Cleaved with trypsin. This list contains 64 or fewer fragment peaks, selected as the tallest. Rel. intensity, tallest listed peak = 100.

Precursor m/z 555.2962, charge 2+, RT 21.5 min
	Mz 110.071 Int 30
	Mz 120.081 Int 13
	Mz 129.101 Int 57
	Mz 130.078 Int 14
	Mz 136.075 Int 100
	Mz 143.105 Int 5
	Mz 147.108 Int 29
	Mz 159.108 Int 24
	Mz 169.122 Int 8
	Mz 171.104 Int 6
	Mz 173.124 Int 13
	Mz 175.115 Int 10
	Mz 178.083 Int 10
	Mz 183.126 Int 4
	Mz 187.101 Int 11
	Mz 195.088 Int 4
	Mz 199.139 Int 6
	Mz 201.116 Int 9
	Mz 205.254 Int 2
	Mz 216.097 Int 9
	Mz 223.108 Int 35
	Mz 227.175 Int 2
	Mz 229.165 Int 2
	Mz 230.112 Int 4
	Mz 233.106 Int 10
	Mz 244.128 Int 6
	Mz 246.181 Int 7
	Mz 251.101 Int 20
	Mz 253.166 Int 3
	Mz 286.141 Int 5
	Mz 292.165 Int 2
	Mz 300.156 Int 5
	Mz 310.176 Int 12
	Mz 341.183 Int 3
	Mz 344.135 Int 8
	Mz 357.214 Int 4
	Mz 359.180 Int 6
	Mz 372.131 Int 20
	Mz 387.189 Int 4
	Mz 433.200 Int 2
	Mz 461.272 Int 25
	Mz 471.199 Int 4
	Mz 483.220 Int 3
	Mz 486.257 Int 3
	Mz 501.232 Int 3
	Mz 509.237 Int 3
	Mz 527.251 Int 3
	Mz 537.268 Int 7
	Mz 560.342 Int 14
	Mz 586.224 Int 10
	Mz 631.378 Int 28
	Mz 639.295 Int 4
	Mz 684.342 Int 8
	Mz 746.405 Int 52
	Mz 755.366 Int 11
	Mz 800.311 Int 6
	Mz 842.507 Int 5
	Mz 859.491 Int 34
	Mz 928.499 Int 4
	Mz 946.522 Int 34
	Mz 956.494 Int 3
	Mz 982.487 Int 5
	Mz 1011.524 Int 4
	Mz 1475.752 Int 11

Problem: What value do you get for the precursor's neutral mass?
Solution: 1108.578 Da; that is (m/z − 1.00728) times 2.

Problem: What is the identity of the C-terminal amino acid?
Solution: That is lysine (K).

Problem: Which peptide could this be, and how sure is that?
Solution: YSLDAVSQVK 99%

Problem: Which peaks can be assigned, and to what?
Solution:
129.10	y1-H2O
136.08	Y immonium
216.10	internal SQ
223.11	a2
246.18	y2
251.10	b2
286.14	internal DAV
300.16	internal LDA
357.21	y3-NH3
387.19	internal SLDA
461.27	y4
560.34	y5
631.38	y6
746.41	y7
859.49	y8
946.52	y9

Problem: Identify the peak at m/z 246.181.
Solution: For m/z 246.181, the assignment is y2: the last 2 residues (VK), charge 1+.

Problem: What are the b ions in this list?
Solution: b2.